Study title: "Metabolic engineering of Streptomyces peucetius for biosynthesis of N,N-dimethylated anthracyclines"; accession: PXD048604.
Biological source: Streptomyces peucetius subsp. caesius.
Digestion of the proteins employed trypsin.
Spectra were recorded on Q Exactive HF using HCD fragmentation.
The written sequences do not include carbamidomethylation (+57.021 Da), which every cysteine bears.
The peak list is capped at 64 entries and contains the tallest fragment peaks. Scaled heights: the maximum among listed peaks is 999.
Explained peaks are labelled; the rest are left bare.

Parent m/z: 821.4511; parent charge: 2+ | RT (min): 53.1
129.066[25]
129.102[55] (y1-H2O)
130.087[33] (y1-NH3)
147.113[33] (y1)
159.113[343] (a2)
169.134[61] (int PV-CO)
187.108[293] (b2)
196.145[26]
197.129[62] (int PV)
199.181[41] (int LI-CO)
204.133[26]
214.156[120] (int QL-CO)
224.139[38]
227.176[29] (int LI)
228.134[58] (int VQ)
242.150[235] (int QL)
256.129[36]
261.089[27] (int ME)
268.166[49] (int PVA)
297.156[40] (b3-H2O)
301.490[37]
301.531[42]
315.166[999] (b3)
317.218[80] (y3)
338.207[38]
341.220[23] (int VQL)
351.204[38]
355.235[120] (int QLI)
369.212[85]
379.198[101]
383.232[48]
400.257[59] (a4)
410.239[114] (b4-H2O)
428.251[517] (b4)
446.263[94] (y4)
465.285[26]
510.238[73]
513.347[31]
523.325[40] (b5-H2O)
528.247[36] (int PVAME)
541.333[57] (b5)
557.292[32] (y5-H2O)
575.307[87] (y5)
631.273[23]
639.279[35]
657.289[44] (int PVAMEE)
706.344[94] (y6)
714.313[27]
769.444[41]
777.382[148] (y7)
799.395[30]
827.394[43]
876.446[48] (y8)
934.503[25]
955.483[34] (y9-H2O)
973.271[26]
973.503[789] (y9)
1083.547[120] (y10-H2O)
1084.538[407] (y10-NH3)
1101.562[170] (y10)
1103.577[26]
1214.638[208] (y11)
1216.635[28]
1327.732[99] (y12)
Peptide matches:
- SVQLIQPVAMEEGLK (prob. 0.99)
Modified residues: none | Elemental formula: C72H124N18O23S | Calculated monoisotopic mass: 1640.8807 Da | Matched intensity: 86% | Cleavages seen: 12 of 14 | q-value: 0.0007 | Protein: Elongation factor Tu (tuf, A0ABY6ICY7) | Protein's organism: Streptomyces peucetius | Neutral mass: 1640.888 Da